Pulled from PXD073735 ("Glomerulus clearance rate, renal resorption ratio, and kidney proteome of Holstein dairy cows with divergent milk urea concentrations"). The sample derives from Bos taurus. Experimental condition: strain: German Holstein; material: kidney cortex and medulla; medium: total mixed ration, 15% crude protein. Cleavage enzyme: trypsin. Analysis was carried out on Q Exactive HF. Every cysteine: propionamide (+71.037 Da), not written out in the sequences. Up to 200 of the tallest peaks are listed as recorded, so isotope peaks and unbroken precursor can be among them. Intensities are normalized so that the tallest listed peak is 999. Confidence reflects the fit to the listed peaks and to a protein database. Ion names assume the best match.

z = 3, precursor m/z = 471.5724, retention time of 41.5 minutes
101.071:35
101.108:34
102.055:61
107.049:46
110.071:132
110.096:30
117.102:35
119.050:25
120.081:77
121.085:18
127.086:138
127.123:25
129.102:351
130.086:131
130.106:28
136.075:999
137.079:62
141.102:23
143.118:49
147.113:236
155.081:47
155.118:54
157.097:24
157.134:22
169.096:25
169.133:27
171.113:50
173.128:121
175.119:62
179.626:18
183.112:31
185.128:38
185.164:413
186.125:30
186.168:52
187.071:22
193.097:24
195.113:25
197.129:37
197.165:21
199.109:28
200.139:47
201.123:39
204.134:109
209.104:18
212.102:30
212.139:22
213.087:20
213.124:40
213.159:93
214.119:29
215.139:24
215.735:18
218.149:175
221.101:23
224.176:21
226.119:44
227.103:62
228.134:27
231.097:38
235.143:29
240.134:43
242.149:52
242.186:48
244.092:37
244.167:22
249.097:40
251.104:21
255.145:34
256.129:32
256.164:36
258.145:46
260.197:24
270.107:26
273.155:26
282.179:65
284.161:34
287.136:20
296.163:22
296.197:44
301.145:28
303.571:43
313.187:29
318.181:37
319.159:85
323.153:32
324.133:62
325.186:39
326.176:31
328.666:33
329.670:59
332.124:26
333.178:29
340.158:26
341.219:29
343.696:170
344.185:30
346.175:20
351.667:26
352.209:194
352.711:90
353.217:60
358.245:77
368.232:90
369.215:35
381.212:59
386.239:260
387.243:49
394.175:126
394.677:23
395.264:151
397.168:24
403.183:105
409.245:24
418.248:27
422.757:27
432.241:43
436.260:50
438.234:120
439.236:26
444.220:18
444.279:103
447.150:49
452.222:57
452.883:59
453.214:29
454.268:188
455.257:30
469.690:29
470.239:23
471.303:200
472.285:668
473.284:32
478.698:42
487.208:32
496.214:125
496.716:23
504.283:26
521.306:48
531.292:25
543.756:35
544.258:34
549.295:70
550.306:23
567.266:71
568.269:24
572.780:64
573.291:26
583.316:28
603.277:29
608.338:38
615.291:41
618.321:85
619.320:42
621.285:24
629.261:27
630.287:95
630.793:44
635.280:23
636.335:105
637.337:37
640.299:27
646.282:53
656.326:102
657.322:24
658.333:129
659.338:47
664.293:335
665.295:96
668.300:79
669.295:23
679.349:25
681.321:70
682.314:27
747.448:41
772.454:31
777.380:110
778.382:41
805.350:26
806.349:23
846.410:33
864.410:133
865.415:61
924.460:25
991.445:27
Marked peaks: 147.11 [y1]; 218.15 [y2]; 381.21 [y3]; 438.23 [y4]; 664.29 [y6]; 777.38 [y7]; 864.41 [y8]; 186.13 [b2]; 273.16 [b3]; 386.24 [b4]; 636.34 [b6]; 129.10 [y1-H2O]; 130.09 [y1-NH3]; 200.14 [y2-H2O]; 201.12 [y2-NH3]; 646.28 [y6-H2O]; 324.13 [y6-NH3++]; 169.10 [b2-NH3]; 255.15 [b3-H2O]; 256.13 [b3-NH3]; 368.23 [b4-H2O]; 369.22 [b4-NH3]; 531.29 [b5-H2O]; 618.32 [b6-H2O]; 101.11 [a1]; 358.25 [a4]; 608.34 [a6]; 240.13 [internal GSI-H2O]; 258.15 [internal GSI]; 397.17 [internal LN[-17.0265]EG]; 447.15 [internal N[-17.0265]EGY]; 102.06 [E immonium]; 136.08 [Y immonium]; 130.11 [y1-H2O iso1]; 137.08 [Y immonium iso1]; 387.24 [b4 iso1]; 439.24 [y4 iso1]; 619.32 [b6-H2O iso1]; 637.34 [b6 iso1]; 665.30 [y6 iso1]; 778.38 [y7 iso1]; 865.42 [y8 iso1]
Sequences that fit:
#1 KGSIYSLN[-17.0265]EGYAK 75%
#2 other 25%
Measured neutral mass: 1411.695 Da